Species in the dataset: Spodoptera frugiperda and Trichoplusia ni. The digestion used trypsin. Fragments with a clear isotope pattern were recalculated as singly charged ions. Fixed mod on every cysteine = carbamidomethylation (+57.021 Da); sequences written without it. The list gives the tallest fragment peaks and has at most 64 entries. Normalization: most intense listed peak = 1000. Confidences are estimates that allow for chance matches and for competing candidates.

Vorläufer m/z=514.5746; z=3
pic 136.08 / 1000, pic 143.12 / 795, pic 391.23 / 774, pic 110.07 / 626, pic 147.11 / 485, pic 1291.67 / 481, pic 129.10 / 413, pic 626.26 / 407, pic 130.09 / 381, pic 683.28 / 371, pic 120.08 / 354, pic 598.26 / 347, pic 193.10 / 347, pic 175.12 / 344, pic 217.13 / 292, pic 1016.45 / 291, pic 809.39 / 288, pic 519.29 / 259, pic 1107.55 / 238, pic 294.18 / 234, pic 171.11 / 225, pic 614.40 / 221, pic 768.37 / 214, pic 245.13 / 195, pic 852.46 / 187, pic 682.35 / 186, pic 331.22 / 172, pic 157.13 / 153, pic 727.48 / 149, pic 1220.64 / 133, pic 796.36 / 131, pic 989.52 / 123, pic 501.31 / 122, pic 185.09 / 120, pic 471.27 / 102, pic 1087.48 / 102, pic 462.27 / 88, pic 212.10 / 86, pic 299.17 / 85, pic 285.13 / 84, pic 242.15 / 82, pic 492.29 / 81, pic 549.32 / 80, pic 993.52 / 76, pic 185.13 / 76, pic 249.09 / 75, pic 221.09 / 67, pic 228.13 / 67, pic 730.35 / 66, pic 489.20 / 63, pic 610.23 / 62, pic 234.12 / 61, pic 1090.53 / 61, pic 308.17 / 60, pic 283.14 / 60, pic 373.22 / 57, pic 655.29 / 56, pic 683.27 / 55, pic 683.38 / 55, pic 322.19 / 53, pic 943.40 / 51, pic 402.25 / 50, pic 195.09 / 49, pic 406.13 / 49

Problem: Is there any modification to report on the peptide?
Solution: Yes. Reportable: oxidation on M1.

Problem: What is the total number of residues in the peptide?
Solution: The peptide is 13 residues long.

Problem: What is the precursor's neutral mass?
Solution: Result 1540.702 Da; calc: (m/z − 1.00728) × 3.

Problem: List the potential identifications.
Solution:
1. M(+15.99)EEFHGLYGAPFK: 99%

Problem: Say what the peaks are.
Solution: 147.11 y1+, 294.18 y2+, 391.23 y3+, 462.27 y4+, 519.29 y5+, 682.35 y6+, 852.46 y8+, 989.52 y9+, 406.13 b3+, 129.10 y1-H2O+, 130.09 y1-NH3+, 373.22 y3-H2O+, 489.20 b4-CH4SO+, 626.26 b5-CH4SO+, 683.28 b6-CH4SO+, 796.36 b7-CH4SO+, 1016.45 b9-CH4SO+, 1087.48 b10-CH4SO+, 249.09 a2+, 308.17 HGL internal, 110.07 imm. H, 120.08 imm. F, 136.08 imm. Y

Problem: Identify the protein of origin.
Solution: Trifunctional enzyme subunit alpha, mitochondrial (SFRICE_012234, A0A2H1WAM2, Spodoptera frugiperda), residues 1167 to 1179; it is shared, with other genes numbering 1.

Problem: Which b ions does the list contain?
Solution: b3.

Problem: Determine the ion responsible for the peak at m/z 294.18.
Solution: The identity of the m/z 294.18 peak is y2+: the last 2 residues (FK), charge 1+.